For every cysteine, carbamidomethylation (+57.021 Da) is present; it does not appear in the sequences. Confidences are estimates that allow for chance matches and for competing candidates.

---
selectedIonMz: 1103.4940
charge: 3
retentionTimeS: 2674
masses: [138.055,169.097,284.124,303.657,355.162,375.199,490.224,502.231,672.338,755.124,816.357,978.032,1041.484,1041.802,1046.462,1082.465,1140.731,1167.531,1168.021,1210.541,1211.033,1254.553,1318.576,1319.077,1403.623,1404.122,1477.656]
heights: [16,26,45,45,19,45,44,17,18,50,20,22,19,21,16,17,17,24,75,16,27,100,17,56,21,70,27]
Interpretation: ADPAFGLESSGIAGTTSDEPERIEESGN(deam)DEAR
How sure: probable, 85%
Modifications: deamidation on N28 | Molecular formula: C135H210N38O59 | Calculated monoisotopic mass: 3307.4600 Da | Matched intensity: 62% | Cleavages seen: 11 of 31 | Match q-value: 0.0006 | From protein: SWI/SNF complex subunit SMARCC2 (SMARCC2, Q8TAQ2) | Residues: 729-760 | Organism: Homo sapiens | Precursor neutral mass: 3307.460 Da | Stretches of unproven order: A1-P3, G6-L7, G11-I12, A13-D18, E19-N28, E30-R32
Fragment ions:
y_24(2+) 1254.55
y_27(2+) 1404.12
y_25(2+) 1319.08
b_3 284.12
y_3 375.20
y_4 490.22
y_23(2+) 1211.03
y_28(2+) 1477.66
int. PA 169.10
y_22(2+) 1167.53
y_14(2+) 816.36
b_4 355.16
b_7 672.34
y_20(2+) 1082.47
b_5 502.23

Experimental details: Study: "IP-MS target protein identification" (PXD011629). Monoclonal antibodies were used to immunoprecipitate their target proteins from cell culture extracts, maize or zebrafish tissue lysates. The specific bands, identified by comparison with a negative antibody control on SDS-PAGE and Western blot, were excised and analysed by LC-MS/MS to identify the antigen. Antibody cross-linked to CNBr-activated Sepharose 4B, pull-down from membrane or nuclear extracts; target band excised from Coomassie-stained SDS-PAGE, in-gel digested; LC-MS/MS on Q Exactive or LTQ Orbitrap Velos. Digestion: trypsin. Peptides were fragmented with HCD.